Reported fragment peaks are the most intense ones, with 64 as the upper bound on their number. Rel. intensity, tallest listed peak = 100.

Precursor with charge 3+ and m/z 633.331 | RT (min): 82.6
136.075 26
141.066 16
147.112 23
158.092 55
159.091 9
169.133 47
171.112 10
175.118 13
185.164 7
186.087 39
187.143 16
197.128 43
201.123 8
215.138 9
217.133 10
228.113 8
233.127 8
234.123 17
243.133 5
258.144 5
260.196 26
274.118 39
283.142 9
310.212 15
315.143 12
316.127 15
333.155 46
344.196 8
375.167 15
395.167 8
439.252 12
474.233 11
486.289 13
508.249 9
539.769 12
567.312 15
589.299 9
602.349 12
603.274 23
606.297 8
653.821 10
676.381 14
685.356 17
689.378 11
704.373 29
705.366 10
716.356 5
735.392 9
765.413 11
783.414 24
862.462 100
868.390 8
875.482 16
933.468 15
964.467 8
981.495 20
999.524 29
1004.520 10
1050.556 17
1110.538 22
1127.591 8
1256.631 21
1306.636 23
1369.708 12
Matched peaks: y7 at 862.46, a2 at 158.09, PV-CO internal at 169.13, b3 at 333.16, PV internal at 197.13, b2 at 186.09, PVIEQH internal at 704.37, y8 at 999.52, Y immonium at 136.08, y2 at 260.20, y13^2 at 783.41, PYNVE internal at 603.27, y1 at 147.11, y10 at 1256.63, y11^2 at 685.36, b3-NH3 at 316.13, PVI internal at 310.21, PYN internal at 375.17, PVIEQ internal at 567.31, PVIE internal at 439.25, b3-H2O at 315.14, y11 at 1369.71, y5 at 602.35, y6 at 765.41, PYNV internal at 474.23, IE-CO internal at 215.14, IEQH internal at 508.25, EQH internal at 395.17, FPV internal at 344.20, y9 at 1127.59, PYNVEI internal at 716.36, IE internal at 243.13
Candidates, best first:
#1 NAFPVIEQHPYNVEIK (99%)
Explained intensity: 64%
Cleavages seen: 11 of 15
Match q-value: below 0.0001
Neutral mass: 1896.971 Da
Order not shown by the fragments: N1-A2, P4-V5, N12-E14

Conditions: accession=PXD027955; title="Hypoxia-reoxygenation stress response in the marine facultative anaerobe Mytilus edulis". Source organism: Mytilus edulis. Recorded for this sample: material: digestive gland mitochondria; extract: phosphoprotein enrichment; treatment: normoxic control. Enzyme used for proteolysis: trypsin. Mass spectrometer used: Q Exactive.